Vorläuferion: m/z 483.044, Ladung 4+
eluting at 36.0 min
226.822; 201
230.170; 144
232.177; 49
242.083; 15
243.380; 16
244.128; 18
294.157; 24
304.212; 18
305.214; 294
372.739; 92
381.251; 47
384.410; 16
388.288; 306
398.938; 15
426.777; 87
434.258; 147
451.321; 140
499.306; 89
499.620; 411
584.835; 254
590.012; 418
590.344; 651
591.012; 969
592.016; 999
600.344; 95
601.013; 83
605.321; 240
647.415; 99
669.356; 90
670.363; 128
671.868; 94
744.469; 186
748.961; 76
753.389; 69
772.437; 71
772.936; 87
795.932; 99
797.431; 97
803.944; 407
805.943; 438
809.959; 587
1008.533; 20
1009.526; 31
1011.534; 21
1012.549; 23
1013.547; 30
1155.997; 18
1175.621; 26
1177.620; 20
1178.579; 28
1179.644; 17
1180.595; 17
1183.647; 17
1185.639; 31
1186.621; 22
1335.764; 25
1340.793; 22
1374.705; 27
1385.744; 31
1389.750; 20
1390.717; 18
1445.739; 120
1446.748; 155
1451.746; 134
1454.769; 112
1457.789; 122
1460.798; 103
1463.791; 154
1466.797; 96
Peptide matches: {"[TMTpro]-EGGGMK[TMTpro]PGRK[TMTpro]": "90%"}
PTMs: a TMTpro tag on the N-terminus, a TMTpro tag on K6 and a TMTpro tag on K10
Elemental formula: C65[13C]21H148N18[15N]6O22S
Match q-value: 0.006
Source protein: NADH-quinone oxidoreductase subunit F (nuoF, Q6MIR7)
Position in protein: 267-276
Species: Bdellovibrio bacteriovorus
Residues whose order the peaks leave open: M5-K6, P7-G8
Peaks accounted for:
* 305.21 = tag ion
* 584.84 = b6²⁺
* 605.32 = b4
* 744.47 = y4-NH3
* 434.26 = b1
* 451.32 = y1
* 647.42 = y3-NH3
* 372.74 = y4-NH3²⁺
* 499.31 = y9³⁺
* 381.25 = y4²⁺
* 304.21 = y2²⁺

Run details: The sample was taken from Bdellovibrio bacteriovorus HD100. Experimental condition: strain: HD100 and K-12 MG1655; material: cell pellet; genotype: wild type; medium: Ca/HEPES buffer. Protein digestion was performed with trypsin. Which instrument? Orbitrap Fusion Lumos.